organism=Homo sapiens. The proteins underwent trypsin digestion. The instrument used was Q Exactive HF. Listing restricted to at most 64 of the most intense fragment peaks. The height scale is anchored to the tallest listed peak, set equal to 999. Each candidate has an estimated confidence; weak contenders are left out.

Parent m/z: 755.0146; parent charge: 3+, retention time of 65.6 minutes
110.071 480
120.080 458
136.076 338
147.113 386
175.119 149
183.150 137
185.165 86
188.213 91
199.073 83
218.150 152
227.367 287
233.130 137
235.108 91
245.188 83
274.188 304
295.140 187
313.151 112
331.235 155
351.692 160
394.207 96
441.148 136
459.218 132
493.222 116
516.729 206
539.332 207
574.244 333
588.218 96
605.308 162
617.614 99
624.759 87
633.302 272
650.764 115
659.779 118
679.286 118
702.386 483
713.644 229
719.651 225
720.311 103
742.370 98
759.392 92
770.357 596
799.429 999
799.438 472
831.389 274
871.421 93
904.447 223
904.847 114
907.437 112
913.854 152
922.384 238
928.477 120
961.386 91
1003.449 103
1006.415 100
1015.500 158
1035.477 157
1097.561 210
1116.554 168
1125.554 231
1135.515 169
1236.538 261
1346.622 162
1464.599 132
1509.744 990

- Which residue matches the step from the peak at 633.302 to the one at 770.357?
  The two peaks differ by 137.055; this matches histidine (H), residue mass 137.059.

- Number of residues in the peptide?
  It has 19 residues.

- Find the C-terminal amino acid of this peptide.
  Arginine, i.e. R.

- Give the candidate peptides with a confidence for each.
  N(deam)RDFVHFDDTSEPPTETVR [0.95]

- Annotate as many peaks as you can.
  110.071 is Imm-H; 120.080 is Imm-F; 175.119 is y1; 274.188 is y2; 351.692 is y6++; 459.218 is b7++; 516.729 is b8++; 574.244 is b9++; 605.308 is a5; 624.759 is b10++; 633.302 is b5; 659.779 is b11-NH3++; 702.386 is y6; 770.357 is b6; 799.429 is y7; 928.477 is y8; 1015.500 is y9; 1116.554 is y10; 1346.622 is y12; 1464.599 is b12

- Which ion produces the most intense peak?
  Identity of m/z 799.429: y7 - the last 7 residues (PPTETVR), charge 1+.